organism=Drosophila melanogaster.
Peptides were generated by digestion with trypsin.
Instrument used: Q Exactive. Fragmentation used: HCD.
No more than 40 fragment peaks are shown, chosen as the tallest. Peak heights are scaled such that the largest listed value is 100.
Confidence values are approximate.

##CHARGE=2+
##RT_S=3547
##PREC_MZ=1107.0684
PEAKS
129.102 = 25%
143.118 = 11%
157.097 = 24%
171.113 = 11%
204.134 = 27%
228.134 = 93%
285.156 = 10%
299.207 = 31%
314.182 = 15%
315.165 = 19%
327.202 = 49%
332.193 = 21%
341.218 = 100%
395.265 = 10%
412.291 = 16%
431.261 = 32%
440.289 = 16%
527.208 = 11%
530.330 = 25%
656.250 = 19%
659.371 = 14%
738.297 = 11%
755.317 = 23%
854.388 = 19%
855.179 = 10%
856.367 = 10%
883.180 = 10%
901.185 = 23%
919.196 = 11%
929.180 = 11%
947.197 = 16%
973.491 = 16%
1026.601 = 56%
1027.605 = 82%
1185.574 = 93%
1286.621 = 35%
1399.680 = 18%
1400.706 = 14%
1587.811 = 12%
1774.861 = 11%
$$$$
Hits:
1. GVAVLGESTLTPDANEEVVQGK: 0.99
Modifications: none
Mass error: -0.0 ppm
Share of listed intensity explained: 67%
Bond coverage: 12 of 21
Measured neutral mass: 2212.122 Da
Order taken from the database: G1-V2, G6-L10, P12-D13, A14-E16, G21-K22
Ion assignments: {"129.102": "a2+", "143.118": "int VA-CO", "157.097": "b2+", "171.113": "int VA", "204.134": "y2+", "228.134": "b3+", "285.156": "int VQG", "299.207": "a4+", "314.182": "y3-H2O+", "315.165": "y3-NH3+", "327.202": "b4+", "332.193": "y3+", "341.218": "int AVLG", "412.291": "a5+", "431.261": "y4+", "440.289": "b5+", "527.208": "int PDANE", "530.330": "y5+", "656.250": "int PDANEE", "659.371": "y6+", "973.491": "y9+", "1185.574": "y11+", "1286.621": "y12+"}